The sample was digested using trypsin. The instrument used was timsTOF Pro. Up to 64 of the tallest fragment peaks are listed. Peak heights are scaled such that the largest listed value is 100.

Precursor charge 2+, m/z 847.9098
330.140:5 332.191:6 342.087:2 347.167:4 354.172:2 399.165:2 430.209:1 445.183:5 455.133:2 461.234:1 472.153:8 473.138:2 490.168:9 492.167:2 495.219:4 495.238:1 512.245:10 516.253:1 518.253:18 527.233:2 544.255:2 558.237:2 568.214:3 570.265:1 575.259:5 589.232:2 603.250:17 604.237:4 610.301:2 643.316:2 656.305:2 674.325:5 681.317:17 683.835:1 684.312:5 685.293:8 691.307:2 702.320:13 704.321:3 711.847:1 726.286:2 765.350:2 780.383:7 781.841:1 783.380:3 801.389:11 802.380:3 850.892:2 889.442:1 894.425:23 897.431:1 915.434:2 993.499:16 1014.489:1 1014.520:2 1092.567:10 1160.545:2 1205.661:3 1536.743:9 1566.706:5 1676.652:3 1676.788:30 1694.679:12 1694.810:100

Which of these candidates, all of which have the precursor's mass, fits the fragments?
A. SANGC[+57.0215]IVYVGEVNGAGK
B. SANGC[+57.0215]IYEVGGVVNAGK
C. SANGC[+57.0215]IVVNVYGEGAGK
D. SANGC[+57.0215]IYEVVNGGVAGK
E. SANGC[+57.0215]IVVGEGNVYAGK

C.

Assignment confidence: secure, 99%
Annotation: 1694.810 = parent; 894.425 = y9; 518.253 = y6; 603.250 = b6; 681.317 = y7; 993.499 = y10; 702.320 = b7; 801.389 = b8; 1092.567 = y11; 490.168 = b5; 1536.743 = y15; 685.293 = b7-NH3; 472.153 = b5-H2O; 780.383 = y8; 332.191 = y4; 575.259 = a6; 445.183 = internal-NGC[+57.0215]I; 674.325 = a7; 330.140 = b4; 684.312 = b7-H2O; 1205.661 = y12; 783.380 = b8-H2O; 915.434 = b9; 1160.545 = b11-NH3; 473.138 = b5-NH3; 897.431 = b9-H2O; 430.209 = internal-GC[+57.0215]IV; 711.847 = y14++; 461.234 = y5; 1014.489 = b10